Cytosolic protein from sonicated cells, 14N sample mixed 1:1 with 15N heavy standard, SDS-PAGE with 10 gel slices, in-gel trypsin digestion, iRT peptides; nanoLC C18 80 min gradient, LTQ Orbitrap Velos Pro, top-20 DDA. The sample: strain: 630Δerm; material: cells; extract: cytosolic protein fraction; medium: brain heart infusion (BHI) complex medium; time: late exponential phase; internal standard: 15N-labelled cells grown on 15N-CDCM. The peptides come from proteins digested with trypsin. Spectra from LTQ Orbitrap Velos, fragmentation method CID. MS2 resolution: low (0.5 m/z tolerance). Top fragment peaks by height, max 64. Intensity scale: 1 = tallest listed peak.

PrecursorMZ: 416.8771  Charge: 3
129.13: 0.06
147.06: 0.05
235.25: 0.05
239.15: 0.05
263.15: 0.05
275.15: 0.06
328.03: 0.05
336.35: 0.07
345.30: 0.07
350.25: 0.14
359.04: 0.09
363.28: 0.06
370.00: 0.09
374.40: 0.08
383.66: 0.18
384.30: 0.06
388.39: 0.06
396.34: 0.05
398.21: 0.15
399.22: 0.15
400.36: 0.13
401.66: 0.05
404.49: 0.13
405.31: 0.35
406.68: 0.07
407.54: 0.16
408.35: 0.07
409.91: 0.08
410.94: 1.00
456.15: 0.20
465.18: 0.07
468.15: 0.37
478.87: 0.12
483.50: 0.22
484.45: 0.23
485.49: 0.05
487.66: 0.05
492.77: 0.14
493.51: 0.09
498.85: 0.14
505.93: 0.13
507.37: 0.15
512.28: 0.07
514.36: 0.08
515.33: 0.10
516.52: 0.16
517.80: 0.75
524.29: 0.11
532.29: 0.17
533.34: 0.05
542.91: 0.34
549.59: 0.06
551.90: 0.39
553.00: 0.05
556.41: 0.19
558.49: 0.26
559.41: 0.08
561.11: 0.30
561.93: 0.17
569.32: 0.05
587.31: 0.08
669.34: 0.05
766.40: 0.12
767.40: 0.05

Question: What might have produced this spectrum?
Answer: {"HTMLPHQEGAK": "99%"}

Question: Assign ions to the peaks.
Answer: 147.06 [y(1)+], 239.15 [b(2)+], 275.15 [y(3)+], 350.25 [b(6)-H2O++], 359.04 [b(6)++], 370.00 [b(3)+], 383.66 [y(7)++], 410.94 [parent-H2O+++], 465.18 [b(4)-H2O+], 478.87 [b(8)-H2O++], 505.93 [y(9)++], 507.37 [b(9)-H2O++], 516.52 [b(9)++], 532.29 [y(5)+], 533.34 [y(5)+ 13C], 542.91 [b(10)-H2O++], 551.90 [b(10)++], 556.41 [y(10)++], 669.34 [y(6)+], 766.40 [y(7)+], 767.40 [y(7)+ 13C]

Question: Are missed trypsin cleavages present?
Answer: Count: 0.

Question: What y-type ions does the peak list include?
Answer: y1, y3, y5, y6, y7, y9 and y10.

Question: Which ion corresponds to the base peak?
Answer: The signal at m/z 410.94 corresponds to parent-H2O+++, namely the whole peptide after loss of water.

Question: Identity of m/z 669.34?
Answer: What appears at m/z 669.34 is y(6)+, namely the last 6 residues (HQEGAK), charge 1+.